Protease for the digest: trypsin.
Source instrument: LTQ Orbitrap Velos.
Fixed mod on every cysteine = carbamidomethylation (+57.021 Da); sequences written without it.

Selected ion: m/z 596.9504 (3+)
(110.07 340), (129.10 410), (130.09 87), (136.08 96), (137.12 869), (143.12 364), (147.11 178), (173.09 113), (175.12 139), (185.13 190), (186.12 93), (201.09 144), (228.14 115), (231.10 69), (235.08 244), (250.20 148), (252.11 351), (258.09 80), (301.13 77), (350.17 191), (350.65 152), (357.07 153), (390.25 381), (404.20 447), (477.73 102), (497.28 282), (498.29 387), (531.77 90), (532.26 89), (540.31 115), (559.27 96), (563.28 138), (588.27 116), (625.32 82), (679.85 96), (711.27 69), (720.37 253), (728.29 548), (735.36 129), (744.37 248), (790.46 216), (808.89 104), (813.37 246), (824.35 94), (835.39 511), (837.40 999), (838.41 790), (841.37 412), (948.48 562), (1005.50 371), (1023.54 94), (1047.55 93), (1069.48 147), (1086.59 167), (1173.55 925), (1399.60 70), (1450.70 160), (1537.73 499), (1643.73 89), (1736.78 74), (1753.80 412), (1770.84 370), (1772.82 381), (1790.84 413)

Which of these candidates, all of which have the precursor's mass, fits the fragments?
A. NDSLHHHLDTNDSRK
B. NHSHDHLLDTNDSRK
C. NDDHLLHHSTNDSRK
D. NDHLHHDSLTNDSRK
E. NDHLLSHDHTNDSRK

Chosen: B (NHSHDHLLDTNDSRK).

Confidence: 99%
Annotated peaks:
948.48,y8
728.29,b6
835.39,y7
1537.73,y13
841.37,b7
129.10,y1-H2O
390.25,y3
252.11,b2
110.07,imm H
720.37,y6
813.37,a7
235.08,b2-NH3
147.11,y1
1450.70,y12
1069.48,b9
477.73,b8++
824.35,b7-NH3
130.09,y1-NH3
1399.60,b12
711.27,b6-NH3